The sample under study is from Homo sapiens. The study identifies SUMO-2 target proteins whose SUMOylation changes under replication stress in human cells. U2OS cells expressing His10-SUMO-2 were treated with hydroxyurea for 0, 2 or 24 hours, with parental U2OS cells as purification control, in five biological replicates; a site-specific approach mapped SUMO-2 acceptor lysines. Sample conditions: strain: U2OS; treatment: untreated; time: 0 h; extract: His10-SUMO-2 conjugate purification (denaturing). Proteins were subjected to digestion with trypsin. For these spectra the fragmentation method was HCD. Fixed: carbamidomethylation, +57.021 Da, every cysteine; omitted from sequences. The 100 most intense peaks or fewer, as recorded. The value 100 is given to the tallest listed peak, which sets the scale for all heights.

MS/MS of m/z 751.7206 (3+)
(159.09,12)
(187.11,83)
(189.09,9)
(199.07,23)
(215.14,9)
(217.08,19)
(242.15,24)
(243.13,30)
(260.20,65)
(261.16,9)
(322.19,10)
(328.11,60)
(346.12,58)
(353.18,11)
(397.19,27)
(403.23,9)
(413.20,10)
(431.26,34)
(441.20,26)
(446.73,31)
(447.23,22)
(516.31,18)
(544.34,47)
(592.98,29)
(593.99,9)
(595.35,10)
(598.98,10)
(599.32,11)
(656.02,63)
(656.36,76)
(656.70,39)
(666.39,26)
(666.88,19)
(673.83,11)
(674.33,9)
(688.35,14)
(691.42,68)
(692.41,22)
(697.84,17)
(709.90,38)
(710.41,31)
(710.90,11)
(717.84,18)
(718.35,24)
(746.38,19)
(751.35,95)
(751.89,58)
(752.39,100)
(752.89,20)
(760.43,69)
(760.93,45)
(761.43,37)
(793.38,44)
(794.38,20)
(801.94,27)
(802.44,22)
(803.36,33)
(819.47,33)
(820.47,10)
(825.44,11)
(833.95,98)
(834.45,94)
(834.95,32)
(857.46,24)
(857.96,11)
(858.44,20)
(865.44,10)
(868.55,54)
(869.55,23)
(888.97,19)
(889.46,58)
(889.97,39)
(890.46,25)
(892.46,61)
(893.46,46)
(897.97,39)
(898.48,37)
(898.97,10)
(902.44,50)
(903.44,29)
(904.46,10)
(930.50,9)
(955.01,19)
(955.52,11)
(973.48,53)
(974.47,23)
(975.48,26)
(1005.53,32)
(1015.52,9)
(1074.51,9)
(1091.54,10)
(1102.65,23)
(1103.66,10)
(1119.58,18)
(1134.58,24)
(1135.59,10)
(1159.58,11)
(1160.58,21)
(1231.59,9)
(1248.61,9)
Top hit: ESELQM(ox)TSAASPHPGLLLDLK [99%]
Mods: oxidation on M6; Formula: C97H161N25O34S; Error: +1.8 ppm; Intensity explained: 37%; Bonds covered: 11 of 20; Taxon: Homo sapiens; Measured neutral mass: 2252.140 Da
Assignments:
833.95: y16²⁺
834.45: y16²⁺ iso1
760.43: y15²⁺
260.20: y2
328.11: b3-H2O
346.12: b3
889.46: y17-NH3²⁺
868.55: y8
760.93: y15²⁺ iso1
889.97: y17-NH3²⁺ iso1
897.97: y17²⁺
709.90: y14²⁺
761.43: y15²⁺ iso2
898.48: y17²⁺ iso1
834.95: y16²⁺ iso2
710.41: y14²⁺ iso1
801.94: y16-CH4SO²⁺
666.39: y13²⁺
441.20: b4-H2O
1102.65: y10
199.07: b2-H2O
802.44: y16-CH4SO²⁺ iso1
666.88: y13²⁺ iso1
888.97: y17-H2O²⁺
217.08: b2
825.44: y16-NH3²⁺
710.90: y14²⁺ iso2
595.35: y11²⁺
189.09: a2